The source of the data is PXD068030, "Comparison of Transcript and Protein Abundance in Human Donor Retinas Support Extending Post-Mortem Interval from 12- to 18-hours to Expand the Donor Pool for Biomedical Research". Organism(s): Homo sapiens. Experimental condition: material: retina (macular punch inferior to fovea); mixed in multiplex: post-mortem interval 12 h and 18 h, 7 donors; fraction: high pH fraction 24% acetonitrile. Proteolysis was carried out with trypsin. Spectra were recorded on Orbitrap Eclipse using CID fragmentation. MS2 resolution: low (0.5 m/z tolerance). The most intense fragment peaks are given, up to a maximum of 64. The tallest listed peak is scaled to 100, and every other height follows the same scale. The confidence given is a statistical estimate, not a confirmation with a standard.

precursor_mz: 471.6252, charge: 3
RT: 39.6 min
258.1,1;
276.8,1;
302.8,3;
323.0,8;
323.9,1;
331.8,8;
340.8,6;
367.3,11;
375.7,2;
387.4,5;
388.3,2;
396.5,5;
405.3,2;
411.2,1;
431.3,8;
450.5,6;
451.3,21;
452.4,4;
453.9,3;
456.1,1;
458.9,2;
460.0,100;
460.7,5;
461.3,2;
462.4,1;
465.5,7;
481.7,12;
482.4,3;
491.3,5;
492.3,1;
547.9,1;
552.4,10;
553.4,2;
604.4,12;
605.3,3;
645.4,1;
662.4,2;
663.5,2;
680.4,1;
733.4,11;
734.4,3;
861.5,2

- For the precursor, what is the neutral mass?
  (m/z − 1.00728) × 3 = 1411.854 Da.

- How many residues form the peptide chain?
  Length: 7 residues.

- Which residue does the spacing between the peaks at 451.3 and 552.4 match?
  Spacing 101.1 -> threonine (T), residue mass 101.0.

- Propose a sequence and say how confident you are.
  1. [TMTpro]-SVLEQTK[TMTpro] (confidence 99%)

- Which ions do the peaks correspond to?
  y3^2 340.8, b4^2 367.3, b5^2 431.3, y1 451.3, y1 M+1 452.4, b6^2 481.7, b2 491.3, b2 M+1 492.3, y2 552.4, y2 M+1 553.4, b3 604.4, b3 M+1 605.3, y3-H2O 662.4, b4 733.4, b4 M+1 734.4, b5 861.5

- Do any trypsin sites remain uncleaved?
  There are none.